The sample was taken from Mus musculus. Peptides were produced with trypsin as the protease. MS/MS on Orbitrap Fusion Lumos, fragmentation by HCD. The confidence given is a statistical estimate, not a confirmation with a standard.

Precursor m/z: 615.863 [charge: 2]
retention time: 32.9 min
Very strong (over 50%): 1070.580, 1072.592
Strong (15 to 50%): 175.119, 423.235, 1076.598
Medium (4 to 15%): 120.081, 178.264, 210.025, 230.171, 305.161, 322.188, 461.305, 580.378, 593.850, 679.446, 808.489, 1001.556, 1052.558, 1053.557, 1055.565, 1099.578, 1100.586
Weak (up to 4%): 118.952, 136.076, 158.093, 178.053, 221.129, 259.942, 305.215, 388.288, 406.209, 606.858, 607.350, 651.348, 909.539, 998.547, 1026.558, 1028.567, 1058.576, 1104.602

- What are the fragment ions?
  175.119	y1
423.235	y3
580.378	b2
808.489	b4
679.446	b3
322.188	y2
305.161	y2-NH3
120.081	immonium F
158.093	y1-NH3
909.539	b5
607.350	p-NH3^2
305.215	tag ion
606.858	p-H2O^2
651.348	y5
406.209	y3-NH3

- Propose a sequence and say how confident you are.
  FK[+304.2071]VETFR (99%)